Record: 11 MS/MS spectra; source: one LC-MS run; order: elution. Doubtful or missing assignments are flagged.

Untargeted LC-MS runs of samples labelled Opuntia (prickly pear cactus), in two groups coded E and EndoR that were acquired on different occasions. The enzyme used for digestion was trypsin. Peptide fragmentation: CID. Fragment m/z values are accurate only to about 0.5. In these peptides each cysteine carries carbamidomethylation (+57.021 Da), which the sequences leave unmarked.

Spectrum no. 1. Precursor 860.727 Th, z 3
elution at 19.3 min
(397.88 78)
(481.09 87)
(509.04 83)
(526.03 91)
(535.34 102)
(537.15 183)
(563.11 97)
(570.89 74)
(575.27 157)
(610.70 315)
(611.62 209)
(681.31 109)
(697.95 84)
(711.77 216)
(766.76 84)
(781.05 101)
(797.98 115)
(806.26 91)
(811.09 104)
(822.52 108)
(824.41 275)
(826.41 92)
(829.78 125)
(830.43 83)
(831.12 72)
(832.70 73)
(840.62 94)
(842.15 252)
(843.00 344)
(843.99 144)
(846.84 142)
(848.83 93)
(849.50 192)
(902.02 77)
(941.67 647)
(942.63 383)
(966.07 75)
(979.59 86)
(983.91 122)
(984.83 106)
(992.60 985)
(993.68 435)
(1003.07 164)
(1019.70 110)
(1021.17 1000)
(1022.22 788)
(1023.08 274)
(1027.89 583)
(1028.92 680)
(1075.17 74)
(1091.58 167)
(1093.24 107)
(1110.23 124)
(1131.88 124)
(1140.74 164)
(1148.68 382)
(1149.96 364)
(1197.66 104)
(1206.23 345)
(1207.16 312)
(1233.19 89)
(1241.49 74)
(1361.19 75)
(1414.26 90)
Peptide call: PADNQATGSGSTASDAKPSGQDTSTTK
Chance of being right: 99%
Theoretical neutral mass: 2579.1583 Da | Bond coverage: 13 of 26 | Order taken from the database: P1-A2, G8-S9, G10-S11, T12-A13, S14-D15, P18-D22, T23-K27
Assignments:
y10	1021.17
y21(2+)	992.60
y10 M+1	1022.22
y20(2+)	941.67
y22(2+)	1027.89
y24(2+)	1148.68
y25(2+)	1206.23
y12(2+)	610.70
b9	842.15
y14(2+)	711.77
y5	537.15
y11(2+)	575.27
y16(2+)	797.98
b5	526.03
b5-NH3	509.04
b4	397.88
b13-H2O(2+)	570.89

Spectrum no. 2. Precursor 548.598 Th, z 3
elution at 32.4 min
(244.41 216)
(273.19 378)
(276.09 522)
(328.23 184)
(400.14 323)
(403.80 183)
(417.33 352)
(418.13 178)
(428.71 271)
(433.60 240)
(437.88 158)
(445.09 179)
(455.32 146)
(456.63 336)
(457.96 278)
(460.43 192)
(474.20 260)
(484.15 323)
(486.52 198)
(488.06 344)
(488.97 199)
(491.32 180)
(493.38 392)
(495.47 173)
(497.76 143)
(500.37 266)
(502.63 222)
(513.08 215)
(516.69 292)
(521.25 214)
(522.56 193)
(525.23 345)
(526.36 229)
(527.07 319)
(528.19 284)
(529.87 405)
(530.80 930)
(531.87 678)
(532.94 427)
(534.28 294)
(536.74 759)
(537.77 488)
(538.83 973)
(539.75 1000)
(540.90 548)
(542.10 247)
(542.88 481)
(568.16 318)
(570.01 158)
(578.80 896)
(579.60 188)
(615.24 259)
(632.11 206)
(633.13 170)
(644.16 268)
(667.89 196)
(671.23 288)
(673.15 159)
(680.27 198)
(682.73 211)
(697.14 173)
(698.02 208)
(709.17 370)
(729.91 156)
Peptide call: IINGGLECGGQGPDTR
Chance of being right: 99%
Theoretical neutral mass: 1642.7733 Da | Bond coverage: 6 of 15 | Order taken from the database: N3-L6, C8-G10, Q11-G12, P13-D14, T15-R16
Assignments:
y10(2+)	538.83
b12(2+)	578.80
y2	276.09
y14(2+)	709.17
y4	488.06
b6	568.16
y9(2+)	474.20
b7-NH3	680.27
b7	697.14
y6	673.15

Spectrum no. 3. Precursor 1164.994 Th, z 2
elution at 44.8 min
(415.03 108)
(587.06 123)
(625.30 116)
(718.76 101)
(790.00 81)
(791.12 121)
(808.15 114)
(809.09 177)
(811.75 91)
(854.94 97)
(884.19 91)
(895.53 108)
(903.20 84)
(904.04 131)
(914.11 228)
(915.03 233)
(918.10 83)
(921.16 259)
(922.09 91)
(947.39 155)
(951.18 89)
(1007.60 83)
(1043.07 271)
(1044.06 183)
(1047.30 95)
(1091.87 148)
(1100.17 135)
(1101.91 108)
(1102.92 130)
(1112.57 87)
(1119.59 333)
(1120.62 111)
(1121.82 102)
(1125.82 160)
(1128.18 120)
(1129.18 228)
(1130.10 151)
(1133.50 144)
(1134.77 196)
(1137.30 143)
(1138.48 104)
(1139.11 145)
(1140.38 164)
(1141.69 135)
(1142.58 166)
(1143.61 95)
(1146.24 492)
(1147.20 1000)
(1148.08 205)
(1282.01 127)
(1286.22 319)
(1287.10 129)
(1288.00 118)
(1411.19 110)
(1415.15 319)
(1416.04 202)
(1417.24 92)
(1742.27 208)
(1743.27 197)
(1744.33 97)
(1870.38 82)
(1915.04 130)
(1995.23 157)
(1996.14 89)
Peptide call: EEAEQPTEEPAAEEASSEVPAE
Chance of being right: 50%
Assignments:
y14	1415.15
y13	1286.22
b9	1043.07
b8	914.11
y17	1742.27
y14 M+1	1416.04
y17 M+1	1743.27
b9 M+1	1044.06
b10	1140.38
y11-H2O	1100.17
y13 M+1	1287.10
b5	587.06
b13	1411.19
y4	415.03
y10	1047.30
y9	918.10
y18	1870.38

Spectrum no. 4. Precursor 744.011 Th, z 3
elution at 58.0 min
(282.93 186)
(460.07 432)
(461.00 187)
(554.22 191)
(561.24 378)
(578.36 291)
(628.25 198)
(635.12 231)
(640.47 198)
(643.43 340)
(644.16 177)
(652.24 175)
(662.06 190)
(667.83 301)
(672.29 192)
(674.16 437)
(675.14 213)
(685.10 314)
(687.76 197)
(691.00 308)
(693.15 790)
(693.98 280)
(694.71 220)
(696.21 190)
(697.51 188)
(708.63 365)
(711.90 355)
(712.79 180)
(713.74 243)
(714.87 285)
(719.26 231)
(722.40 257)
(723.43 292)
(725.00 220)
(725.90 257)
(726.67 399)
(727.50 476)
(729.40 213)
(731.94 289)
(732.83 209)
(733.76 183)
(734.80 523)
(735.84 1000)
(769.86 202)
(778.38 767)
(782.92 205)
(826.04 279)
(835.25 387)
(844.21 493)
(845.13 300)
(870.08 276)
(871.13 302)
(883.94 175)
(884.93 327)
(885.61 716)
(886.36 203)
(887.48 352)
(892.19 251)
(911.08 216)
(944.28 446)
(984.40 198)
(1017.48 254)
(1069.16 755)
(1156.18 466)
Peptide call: YEDNFDSNSN(+0.98)VVVAITPTDK at M+1
Chance of being right: 40%
Runners-up: YEDNFDSN(+0.98)SNVVVAITPTDK at M+1 [25%]
Assignments under the best match:
b12(2+)	693.15
b14(2+)	778.38
b16(2+)	885.61
y8	844.21
y6	674.16
y4	460.07
b15(2+)	835.25
y5	561.24
b11(2+)	643.43
b7	871.13
y8 M+1	845.13
y14(2+)	723.43
y6 M+1	675.14
b18(2+)	984.40

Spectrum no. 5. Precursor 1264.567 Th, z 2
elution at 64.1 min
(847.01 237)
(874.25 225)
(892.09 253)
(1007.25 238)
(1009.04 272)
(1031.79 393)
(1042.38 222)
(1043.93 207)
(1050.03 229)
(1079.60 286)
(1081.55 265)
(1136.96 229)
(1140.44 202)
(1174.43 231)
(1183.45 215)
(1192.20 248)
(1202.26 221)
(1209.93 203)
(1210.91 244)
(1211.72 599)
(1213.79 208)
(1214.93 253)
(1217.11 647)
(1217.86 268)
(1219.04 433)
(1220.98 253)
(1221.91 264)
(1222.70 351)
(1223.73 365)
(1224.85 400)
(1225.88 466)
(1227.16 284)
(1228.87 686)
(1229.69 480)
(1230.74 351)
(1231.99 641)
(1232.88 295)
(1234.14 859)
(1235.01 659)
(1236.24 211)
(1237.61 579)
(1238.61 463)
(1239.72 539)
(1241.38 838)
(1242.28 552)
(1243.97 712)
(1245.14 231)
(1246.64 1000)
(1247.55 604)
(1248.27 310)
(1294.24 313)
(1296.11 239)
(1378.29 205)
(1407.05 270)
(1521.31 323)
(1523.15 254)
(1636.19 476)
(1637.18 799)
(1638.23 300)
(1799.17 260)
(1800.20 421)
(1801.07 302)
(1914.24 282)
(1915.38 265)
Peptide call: SGLLTAADYN(+0.98)NLCQCENLDDIK
Chance of being right: 40%
Assignments:
y13	1637.18
y14	1800.20
y14 M+1	1801.07
y13 M+1	1638.23
b14	1523.15

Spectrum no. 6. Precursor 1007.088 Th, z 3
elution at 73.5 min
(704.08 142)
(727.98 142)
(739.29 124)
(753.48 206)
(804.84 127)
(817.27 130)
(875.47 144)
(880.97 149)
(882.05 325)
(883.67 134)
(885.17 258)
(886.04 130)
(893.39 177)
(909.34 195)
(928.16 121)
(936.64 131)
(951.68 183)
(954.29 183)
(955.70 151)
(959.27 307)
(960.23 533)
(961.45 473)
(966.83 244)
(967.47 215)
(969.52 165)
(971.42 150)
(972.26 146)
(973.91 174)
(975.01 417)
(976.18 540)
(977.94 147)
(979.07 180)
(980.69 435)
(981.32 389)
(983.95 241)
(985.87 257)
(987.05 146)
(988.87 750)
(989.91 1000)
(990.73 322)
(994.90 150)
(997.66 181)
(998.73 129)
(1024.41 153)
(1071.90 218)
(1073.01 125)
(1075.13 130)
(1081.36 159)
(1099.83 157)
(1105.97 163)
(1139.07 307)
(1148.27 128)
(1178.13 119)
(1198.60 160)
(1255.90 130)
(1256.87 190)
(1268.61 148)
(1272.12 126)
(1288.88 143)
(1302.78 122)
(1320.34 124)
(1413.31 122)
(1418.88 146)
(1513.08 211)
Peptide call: EDLAALEKDYEEVGAEGVEGEDDDEEY at M+1
Chance of being right: 75%
Assignments:
b18(2+)	960.23
b16(2+)	882.05
y20(2+)	1139.07
b9	985.87
y11	1256.87
y8	971.42
b9 M+1	987.05
b12(2+)	704.08

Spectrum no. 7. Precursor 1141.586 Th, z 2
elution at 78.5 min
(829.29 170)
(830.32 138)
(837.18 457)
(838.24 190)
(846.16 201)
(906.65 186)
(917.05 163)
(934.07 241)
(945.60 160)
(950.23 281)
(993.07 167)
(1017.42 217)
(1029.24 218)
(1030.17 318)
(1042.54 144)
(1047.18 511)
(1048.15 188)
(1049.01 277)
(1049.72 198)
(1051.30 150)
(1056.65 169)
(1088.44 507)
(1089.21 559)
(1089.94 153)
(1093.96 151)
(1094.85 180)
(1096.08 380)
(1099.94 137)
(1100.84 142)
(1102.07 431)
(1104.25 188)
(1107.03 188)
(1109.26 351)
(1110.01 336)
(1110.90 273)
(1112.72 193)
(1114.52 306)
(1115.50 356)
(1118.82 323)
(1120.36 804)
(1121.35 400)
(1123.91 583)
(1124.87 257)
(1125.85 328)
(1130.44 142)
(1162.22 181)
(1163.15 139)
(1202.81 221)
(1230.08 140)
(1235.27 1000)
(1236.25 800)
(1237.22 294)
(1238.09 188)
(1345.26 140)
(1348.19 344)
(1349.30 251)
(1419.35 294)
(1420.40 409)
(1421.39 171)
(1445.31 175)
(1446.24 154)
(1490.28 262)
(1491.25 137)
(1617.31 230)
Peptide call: ALSEGGNYAAIN(+0.98)GILGTANSLFK
Chance of being right: 30%
Assignments:
y12	1235.27
y11	1120.36
y12 M+1	1236.25
b11	1047.18
y8	837.18
y11 M+1	1121.35
b11-NH3	1030.17
y9	950.23
b10	934.07
b11-H2O	1029.24
b9-NH3	846.16
y8 M+1	838.24
b11 M+1	1048.15
b12	1162.22
b15	1445.31
b10-NH3	917.05
b15 M+1	1446.24
b12 M+1	1163.15

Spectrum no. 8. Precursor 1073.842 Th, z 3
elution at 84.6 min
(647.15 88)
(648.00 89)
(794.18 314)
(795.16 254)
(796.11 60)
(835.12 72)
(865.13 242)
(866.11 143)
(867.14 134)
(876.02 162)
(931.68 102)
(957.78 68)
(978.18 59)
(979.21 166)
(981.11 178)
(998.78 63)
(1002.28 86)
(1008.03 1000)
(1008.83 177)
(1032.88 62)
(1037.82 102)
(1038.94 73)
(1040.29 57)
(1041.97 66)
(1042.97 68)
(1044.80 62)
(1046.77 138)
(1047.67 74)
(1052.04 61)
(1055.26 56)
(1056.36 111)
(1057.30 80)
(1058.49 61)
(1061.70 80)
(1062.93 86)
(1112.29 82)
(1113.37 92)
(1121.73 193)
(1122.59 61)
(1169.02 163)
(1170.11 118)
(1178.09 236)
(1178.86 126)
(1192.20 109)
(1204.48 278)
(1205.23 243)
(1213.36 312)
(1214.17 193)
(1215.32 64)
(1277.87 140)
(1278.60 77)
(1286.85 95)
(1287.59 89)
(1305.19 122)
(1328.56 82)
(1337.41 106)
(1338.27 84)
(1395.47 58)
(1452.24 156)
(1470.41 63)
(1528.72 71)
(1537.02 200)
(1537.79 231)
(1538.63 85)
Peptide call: TLSHDNTGPDPSWDVEYVEVIAFTDNAVK
Chance of being right: 90%
Theoretical neutral mass: 3218.5044 Da | Bond coverage: 9 of 28 | Order taken from the database: L2-P11, S12-Y17, V18-V20, T24-D25, A27-K29
Assignments:
y7	794.18
b22(2+)	1213.36
b12-H2O or b22-H2O(2+)	1204.48
b21(2+)	1178.09
b20(2+)	1121.73
b21-H2O(2+)	1169.02
b26(2+)	1452.24
b23(2+) or y12-H2O	1287.59
y6	647.15
b19-H2O(2+)	1062.93
b17(2+)	957.78
y18(2+)	1042.97
b25(2+)	1395.47
y28(3+)	1040.29

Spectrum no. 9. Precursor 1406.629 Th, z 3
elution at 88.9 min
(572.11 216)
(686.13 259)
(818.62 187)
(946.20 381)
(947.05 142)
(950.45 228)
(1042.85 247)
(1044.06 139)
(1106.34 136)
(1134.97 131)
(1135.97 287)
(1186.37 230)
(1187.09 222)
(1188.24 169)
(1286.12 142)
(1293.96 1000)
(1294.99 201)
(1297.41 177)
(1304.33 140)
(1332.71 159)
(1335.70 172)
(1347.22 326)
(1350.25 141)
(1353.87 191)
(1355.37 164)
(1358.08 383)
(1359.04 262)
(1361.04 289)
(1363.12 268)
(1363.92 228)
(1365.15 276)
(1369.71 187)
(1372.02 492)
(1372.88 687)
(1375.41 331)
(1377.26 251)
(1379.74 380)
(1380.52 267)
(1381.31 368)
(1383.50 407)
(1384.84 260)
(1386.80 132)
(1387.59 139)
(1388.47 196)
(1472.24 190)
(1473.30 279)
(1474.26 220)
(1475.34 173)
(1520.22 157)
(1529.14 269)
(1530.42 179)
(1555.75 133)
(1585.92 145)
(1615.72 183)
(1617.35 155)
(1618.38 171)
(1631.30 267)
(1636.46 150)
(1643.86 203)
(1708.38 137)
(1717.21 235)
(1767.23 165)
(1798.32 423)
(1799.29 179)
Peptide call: YGQSSVYFDLNDLENTTGQWDFYGNDGPSPYNPLQSK at M+1
Chance of being right: 90%
Theoretical neutral mass: 4215.8610 Da | Bond coverage: 12 of 36 | Order taken from the database: Y1-V6, Y7-D9, D12-L13, N15-Q19, W20-F22, G24-S29, P30-Y31, P33-K37
Assignments:
y23(2+)	1293.96
b23(2+)	1372.88
y31(2+)	1798.32
y24(2+)	1358.08
y8	946.20
y14	1473.30
y27(2+)	1529.14
b14	1631.30
y6	686.13
y18(2+)	1042.85
y14 M+1	1474.26
y5	572.11
y26(2+)	1472.24
y15(2+)	818.62
y15-H2O	1618.38
y15	1636.46
y28(2+)	1585.92
y8 M+1	947.05

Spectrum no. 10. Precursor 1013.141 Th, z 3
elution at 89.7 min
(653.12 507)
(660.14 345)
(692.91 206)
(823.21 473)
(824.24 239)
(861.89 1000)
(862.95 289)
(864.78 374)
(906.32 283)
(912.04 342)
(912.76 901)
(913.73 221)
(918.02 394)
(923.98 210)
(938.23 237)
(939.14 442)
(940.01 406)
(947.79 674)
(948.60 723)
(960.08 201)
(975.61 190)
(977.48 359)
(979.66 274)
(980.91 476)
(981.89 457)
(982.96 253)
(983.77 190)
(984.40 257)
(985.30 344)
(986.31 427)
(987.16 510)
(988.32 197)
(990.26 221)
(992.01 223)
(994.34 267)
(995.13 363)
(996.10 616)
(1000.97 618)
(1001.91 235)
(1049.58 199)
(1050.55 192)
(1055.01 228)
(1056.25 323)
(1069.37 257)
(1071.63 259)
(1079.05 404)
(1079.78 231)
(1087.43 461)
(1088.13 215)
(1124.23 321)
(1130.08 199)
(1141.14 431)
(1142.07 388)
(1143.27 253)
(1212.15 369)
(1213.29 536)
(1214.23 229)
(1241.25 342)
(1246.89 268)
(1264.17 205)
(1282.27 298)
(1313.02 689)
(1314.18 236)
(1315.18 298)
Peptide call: FAGQCESFTIATPDLSADWDGIYETLK at M+2
Chance of being right: 85%
Theoretical neutral mass: 3034.3906 Da | Bond coverage: 9 of 26 | Order taken from the database: F1-E6, S7-F8, T9-I10, P13-D18, G21-I22, Y23-K27
Assignments:
y15(2+)	861.89
y16(2+)	912.76
y17(2+)	947.79
y5	653.12
y7	823.21
b10	1141.14
b10 M+1	1142.07
b11	1212.15
y9	1124.23
y7 M+1	824.24
y8	938.23
y19(2+)	1055.01
b6	692.91
b19(2+)	1049.58

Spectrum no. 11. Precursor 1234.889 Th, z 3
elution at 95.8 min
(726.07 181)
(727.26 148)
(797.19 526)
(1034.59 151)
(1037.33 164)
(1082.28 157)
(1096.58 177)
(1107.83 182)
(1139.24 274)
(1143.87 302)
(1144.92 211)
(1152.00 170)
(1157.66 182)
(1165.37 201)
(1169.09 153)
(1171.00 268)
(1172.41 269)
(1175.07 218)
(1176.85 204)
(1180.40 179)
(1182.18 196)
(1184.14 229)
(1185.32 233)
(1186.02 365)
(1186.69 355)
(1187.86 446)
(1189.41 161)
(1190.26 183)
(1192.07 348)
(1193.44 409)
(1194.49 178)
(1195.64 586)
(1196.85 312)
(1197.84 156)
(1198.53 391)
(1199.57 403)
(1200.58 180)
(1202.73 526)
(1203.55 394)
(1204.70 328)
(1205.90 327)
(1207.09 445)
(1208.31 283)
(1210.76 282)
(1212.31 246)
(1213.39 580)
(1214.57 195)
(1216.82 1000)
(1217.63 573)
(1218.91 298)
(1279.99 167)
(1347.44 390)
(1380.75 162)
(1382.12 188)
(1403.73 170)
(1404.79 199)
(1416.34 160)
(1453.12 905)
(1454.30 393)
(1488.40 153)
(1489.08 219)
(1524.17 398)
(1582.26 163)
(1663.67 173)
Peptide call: EVDPSTGEAEEDGVEDEYQLEELEIVAADYMVK at M+1
Chance of being right: 60%
Assignments:
b26(2+)	1453.12
y20(2+)	1193.44
b28(2+)	1524.17
b24(2+)	1347.44
y19(2+)	1143.87
b27(2+)	1489.08
b30(2+)	1663.67
b25(2+)	1403.73
y22(2+)	1279.99
y12	1380.75